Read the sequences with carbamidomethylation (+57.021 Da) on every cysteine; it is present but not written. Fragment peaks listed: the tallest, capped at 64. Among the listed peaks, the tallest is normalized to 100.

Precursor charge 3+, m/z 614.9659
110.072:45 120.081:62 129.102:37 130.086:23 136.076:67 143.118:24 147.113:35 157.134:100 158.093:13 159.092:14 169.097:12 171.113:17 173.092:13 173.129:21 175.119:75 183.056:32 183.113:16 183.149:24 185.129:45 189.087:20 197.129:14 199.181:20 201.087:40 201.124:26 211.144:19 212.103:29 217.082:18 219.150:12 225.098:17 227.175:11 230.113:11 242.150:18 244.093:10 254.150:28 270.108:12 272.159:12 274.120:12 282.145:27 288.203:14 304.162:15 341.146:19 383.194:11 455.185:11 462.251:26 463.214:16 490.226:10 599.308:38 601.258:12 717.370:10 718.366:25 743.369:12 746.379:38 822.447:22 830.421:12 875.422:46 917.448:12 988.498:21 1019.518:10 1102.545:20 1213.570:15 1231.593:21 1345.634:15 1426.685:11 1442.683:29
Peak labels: 175.119: y1 +R; 462.251: y4 +GVM; 599.308: y5 +H; 746.379: y6 +F; 875.422: y7 +E; 988.498: y8 +L; 1102.545: y9 +N; 1231.593: y10 +E; 1345.634: y11 +N; 1442.683: y12 +P; 185.129: b2 +AL; 272.159: b3 +S; 158.093: y1-NH3; 1213.570: y10-H2O; 254.150: b3-H2O; 383.194: b4-H2O; 157.134: a2; 173.129: internal LS-CO; 183.113: internal LS-H2O; 189.087: internal SE-CO; 201.124: internal LS; 212.103: internal PN; 217.082: internal SE; 244.093: internal NE; 341.146: internal EPN; 110.072: H immonium; 120.081: F immonium
Call: ALSEPNENLEFHGVMR
Confidence: near certain, 99%
Not ruled out: none
Formula: C79H123N23O26S; Precursor error: +1.5 ppm; Intensity explained: 54%; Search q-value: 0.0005; Termini: one end was not made by the enzyme

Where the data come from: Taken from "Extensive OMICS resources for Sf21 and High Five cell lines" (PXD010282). Species listed for the study: Spodoptera frugiperda and Trichoplusia ni. Experimental condition: strain: Sf21; material: cells; extract: tryptic peptides, high pH reversed-phase prefractionated; method: MaxQuant Andromeda peak list, HCD FTMS. Protease for the digest: trypsin. Peaks come from MaxQuant's processed lists, in which most multiply charged fragments are given as 1+.